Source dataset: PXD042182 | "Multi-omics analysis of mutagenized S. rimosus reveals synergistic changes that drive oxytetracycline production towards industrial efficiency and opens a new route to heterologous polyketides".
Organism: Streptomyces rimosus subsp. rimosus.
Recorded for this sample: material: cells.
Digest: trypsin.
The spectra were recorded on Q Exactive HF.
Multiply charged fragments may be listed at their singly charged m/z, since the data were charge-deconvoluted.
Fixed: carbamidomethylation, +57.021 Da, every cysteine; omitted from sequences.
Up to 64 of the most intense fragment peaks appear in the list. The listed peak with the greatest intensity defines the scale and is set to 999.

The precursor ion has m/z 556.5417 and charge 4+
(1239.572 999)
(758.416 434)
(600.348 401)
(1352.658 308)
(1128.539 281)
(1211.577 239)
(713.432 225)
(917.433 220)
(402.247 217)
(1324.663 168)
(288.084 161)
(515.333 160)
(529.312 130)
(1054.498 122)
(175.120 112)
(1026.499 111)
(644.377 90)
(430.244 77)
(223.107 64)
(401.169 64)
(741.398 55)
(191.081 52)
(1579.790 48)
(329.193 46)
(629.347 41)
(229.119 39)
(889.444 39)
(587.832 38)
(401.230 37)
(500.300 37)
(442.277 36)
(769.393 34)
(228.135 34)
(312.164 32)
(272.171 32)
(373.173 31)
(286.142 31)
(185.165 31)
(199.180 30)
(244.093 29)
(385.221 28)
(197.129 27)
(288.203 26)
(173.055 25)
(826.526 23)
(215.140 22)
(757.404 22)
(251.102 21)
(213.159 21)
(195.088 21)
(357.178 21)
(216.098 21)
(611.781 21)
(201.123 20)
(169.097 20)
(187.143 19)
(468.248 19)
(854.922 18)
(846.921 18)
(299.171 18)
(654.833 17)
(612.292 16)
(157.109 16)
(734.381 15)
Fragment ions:
| m/z | ion |
|---|---|
| 175.120 | y1 |
| 288.203 | y2 |
| 402.247 | y3 |
| 515.333 | y4 |
| 644.377 | y5 |
| 758.416 | y6 |
| 401.230 | b3 |
| 500.300 | b4 |
| 629.347 | b5 |
| 757.404 | b7 |
| 917.433 | b8 |
| 1054.498 | b9 |
| 1239.572 | b11 |
| 1352.658 | b12 |
| 1579.790 | b14 |
| 854.922 | b15++ |
| 157.109 | y1-H2O |
| 385.221 | y3-NH3 |
| 741.398 | y6-NH3 |
| 611.781 | b11-NH3++ |
| 889.444 | a8 |
| 1026.499 | a9 |
| 1211.577 | a11 |
| 1324.663 | a12 |
| 195.088 | int. HG |
| 201.123 | int. VE-CO |
| 216.098 | int. NE-CO |
| 228.135 | int. IN |
| 229.119 | int. VE |
| 244.093 | int. NE |
| 299.171 | int. GQI |
| 357.178 | int. INE |
Rank 1: RPFVEAGCHGQIINEINLR (prob. 0.99)
Modified residues: only the fixed ones; Elemental formula: C96H155N31O28S; Error: -0.1 ppm; Cleavages seen: 14 of 18; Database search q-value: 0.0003; From protein: Endonuclease YhcR (yhcR2, A0ABY3ZAI3); Protein positions: 317-335; Observed mass: 2222.138 Da